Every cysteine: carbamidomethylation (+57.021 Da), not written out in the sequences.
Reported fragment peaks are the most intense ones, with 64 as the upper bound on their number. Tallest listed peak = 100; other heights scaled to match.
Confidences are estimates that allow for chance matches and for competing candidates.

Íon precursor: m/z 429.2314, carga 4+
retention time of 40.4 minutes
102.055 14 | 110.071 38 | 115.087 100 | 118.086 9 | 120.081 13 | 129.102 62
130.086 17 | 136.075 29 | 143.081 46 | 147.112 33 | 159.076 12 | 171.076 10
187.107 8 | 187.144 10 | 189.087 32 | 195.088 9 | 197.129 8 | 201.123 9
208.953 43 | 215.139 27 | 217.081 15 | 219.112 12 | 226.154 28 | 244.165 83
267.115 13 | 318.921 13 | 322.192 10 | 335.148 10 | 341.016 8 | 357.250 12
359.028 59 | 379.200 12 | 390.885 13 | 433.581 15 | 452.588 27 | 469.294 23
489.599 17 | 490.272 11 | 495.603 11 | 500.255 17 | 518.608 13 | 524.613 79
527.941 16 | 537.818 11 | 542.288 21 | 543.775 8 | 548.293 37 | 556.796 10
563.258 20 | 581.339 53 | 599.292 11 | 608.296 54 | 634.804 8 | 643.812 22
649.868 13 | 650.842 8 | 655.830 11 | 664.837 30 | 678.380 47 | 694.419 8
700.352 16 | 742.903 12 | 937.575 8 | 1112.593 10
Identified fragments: 147.112 [y1 +K], 244.165 [y2 +P], 357.250 [y3 +L], 937.575 [y8], 469.294 [y8²⁺], 537.818 [y9²⁺ +H], 581.339 [y10²⁺ +S], 649.868 [y11²⁺ +H], 433.581 [y11³⁺], 678.380 [y12²⁺ +G], 452.588 [y12³⁺], 742.903 [y13²⁺ +E], 495.603 [y13³⁺], 524.613 [y14³⁺ +S], 548.293 [y15³⁺ +A], 143.081 [b2 +AA], 129.102 [y1-H2O], 130.086 [y1-NH3], 226.154 [y2-H2O], 115.087 [a2], 159.076 [int(AS)], 189.087 [int(SE-CO)], 195.088 [int(GH)], 217.081 [int(SE)], 694.419 [int(PRVVEL)], 102.055 [immonium E], 110.071 [immonium H]
Call: AASEGHSHPRVVELPK 0.99
Calculated monoisotopic mass: 1712.8958 Da
Precursor error: +0.4 ppm
Bonds covered: 11 of 15
Precursor neutral mass: 1712.896 Da
Cleavage: one end was not made by the enzyme

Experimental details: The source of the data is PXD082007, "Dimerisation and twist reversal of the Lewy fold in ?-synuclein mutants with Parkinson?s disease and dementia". Derived from Homo sapiens. Recorded for this sample: material: brain; extract: sarkosyl-insoluble fraction; method: label-free LC-MS/MS, Q Exactive Plus. Digestion: trypsin. Peptide fragmentation: HCD.